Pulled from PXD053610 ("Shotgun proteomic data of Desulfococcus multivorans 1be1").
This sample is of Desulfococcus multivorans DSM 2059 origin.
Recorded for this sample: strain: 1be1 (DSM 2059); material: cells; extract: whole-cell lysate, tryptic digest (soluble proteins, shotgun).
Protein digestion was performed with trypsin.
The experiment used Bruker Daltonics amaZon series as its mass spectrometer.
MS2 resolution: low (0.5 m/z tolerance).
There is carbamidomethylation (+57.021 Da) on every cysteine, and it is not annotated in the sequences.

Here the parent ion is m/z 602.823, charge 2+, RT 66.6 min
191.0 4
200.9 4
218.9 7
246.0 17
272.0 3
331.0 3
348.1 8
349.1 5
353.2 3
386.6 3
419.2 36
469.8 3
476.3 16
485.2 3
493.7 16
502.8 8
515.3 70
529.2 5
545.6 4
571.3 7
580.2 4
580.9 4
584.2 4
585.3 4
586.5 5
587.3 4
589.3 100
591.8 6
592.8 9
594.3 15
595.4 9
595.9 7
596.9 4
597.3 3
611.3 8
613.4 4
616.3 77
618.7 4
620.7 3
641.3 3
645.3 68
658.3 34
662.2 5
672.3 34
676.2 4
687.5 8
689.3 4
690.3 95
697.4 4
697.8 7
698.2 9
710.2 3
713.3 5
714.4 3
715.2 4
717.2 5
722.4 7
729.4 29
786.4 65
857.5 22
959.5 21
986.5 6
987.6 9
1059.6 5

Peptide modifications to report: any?
No, nothing to report.

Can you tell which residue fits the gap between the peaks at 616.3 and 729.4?
The match is leucine or isoleucine (L/I): gap 113.1, residue mass 113.1.

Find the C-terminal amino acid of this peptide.
K, lysine.

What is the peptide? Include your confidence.
FAEAGITPGDVK (99%)

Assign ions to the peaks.
191.0 = a2; 246.0 = y2; 348.1 = b3; 419.2 = b4; 476.3 = b5; 493.7 = y10++; 515.3 = y5; 571.3 = b6-H2O; 589.3 = b6; 616.3 = y6; 672.3 = b7-H2O; 690.3 = b7; 729.4 = y7; 786.4 = y8; 857.5 = y9; 959.5 = b10; 986.5 = y10

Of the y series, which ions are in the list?
y2, y5, y6, y7, y8, y9 and y10.

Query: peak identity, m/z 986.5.
That's y10 at m/z 986.5, in other words the last 10 residues (EAGITPGDVK), charge 1+.

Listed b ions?
b3, b4, b5, b6, b7 and b10.